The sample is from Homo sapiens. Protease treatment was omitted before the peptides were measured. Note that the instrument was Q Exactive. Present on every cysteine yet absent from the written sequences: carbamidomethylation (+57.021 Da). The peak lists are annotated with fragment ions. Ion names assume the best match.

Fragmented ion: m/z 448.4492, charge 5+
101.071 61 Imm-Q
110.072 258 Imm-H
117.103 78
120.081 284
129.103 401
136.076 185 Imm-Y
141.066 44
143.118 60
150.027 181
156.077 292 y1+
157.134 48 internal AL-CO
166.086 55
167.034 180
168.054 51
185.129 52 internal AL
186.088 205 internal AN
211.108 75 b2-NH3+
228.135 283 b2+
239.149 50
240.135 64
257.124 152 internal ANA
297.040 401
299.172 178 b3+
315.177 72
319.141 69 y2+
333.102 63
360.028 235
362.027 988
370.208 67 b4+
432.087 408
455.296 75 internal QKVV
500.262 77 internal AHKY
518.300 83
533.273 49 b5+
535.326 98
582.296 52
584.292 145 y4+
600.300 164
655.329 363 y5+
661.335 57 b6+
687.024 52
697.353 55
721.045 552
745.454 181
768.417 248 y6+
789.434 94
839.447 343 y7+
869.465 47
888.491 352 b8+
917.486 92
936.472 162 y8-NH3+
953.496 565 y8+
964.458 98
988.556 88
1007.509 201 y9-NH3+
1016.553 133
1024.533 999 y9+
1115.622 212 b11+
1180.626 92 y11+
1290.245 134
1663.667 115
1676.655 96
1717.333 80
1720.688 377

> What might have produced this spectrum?
VQAAYQKVVAGVANALAHKYH (0.99)

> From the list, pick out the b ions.
b2, b3, b4, b5, b6, b8 and b11.